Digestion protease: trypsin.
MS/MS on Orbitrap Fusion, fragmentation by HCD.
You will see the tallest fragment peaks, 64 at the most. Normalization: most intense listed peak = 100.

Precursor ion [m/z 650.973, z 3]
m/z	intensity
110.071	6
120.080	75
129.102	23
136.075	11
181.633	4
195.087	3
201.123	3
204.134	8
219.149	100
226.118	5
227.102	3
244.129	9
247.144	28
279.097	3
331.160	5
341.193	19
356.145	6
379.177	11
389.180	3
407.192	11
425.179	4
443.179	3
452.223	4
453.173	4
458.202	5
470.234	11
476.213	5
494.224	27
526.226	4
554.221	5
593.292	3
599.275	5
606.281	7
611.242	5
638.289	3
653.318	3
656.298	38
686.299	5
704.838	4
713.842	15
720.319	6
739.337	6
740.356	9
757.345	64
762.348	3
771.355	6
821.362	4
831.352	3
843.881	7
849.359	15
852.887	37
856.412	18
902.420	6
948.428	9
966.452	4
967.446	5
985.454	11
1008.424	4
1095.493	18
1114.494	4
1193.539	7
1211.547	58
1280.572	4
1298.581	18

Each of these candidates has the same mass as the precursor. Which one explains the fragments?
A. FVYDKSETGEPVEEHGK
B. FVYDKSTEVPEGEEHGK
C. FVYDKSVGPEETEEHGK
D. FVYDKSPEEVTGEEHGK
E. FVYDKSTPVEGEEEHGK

D, i.e. FVYDKSPEEVTGEEHGK.

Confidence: 0.99
Fragment assignments: y2 at 204.134, y3 at 341.193, y4 at 470.234, y5 at 599.275, y6 at 656.298, y7 at 757.345, y7(2+) at 379.177, y8 at 856.412, y9 at 985.454, y10 at 1114.494, y11 at 1211.547, y11(2+) at 606.281, y12 at 1298.581, y13(2+) at 713.842, y14(2+) at 771.355, y15(2+) at 852.887, y16(2+) at 902.420, b2 at 247.144, b6 at 740.356, b8 at 966.452, b9 at 1095.493, y1-H2O at 129.102, y4-H2O at 452.223, y6-H2O at 638.289, y7-H2O at 739.337, y9-H2O at 967.446, y11-H2O at 1193.539, y12-H2O at 1280.572, y13-H2O(2+) at 704.838, y14-H2O(2+) at 762.348, y15-H2O(2+) at 843.881, a2 at 219.149, int HG at 195.087, int VT at 201.123, int PE at 227.102, int DK at 244.129, int YD at 279.097, int DKS at 331.160, int PEE at 356.145, int YDK at 407.192, int SPEE at 443.179, int GEEH at 453.173, int YDKS at 494.224, Imm-H at 110.071, Imm-F at 120.080, Imm-Y at 136.075